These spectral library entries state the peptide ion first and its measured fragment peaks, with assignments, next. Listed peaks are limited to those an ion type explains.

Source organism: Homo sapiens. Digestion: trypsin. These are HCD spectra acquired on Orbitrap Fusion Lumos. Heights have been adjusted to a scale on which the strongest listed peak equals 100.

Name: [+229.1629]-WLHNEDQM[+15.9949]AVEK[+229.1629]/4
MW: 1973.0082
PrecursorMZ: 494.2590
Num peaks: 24
110.071 16 immonium H
230.170 33 whole tag
244.092 4 internal-NE
333.701 9 b(3)++
376.276 50 y(1)
390.722 17 b(4)++
416.251 8 b(1)
455.243 20 b(5)++
487.308 17 y(2)-H2O
503.753 6 b(6)-H2O++
504.246 6 b(6)-NH3++
505.318 100 y(2)
512.757 67 b(6)++
529.333 19 b(2)
567.779 7 b(7)-H2O++
568.274 13 b(7)-NH3++
576.785 78 b(7)++
604.386 23 y(3)
641.791 4 b(8)-NH3++
650.303 19 b(8)++
666.389 17 b(3)
675.422 7 y(4)
780.440 8 b(4)
1024.499 8 b(6)
Reliability: firm